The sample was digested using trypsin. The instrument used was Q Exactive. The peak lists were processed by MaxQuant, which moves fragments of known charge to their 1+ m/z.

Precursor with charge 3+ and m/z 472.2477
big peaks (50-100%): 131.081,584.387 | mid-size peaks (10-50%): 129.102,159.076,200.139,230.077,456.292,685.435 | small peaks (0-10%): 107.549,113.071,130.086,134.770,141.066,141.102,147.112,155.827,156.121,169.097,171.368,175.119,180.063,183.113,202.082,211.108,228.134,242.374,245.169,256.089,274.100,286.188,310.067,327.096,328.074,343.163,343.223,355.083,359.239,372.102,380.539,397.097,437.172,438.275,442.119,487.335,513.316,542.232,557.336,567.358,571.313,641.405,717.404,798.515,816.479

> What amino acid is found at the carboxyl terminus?
K, that is, lysine.

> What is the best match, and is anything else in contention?
SADNDNLTPALRK
Assignment confidence: almost certain, 99%
Alternative assignments: n/a

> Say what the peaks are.
- 129.102: y1-H2O
- 130.086: y1-NH3
- 131.081: a2
- 141.066: b2-H2O
- 141.102: internal PA-CO
- 147.112: y1
- 159.076: b2
- 169.097: internal PA
- 200.139: y3-NH3(2+)
- 202.082: internal DN-CO
- 228.134: internal NL
- 230.077: internal DN
- 256.089: b3-H2O
- 274.100: b3
- 286.188: y2-NH3
- 343.163: internal DNL
- 343.223: y6(2+)
- 487.335: y4
- 567.358: y5-NH3
- 571.313: y10(2+)
- 584.387: y5
- 685.435: y6
- 798.515: y7

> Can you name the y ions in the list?
y1, y4, y5, y6, y7 and y10.

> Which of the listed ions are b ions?
b2 and b3.

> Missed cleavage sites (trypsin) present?
It contains 1, located after R12.

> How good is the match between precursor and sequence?
The error is 0.0 ppm relative to the theoretical m/z of 472.2477.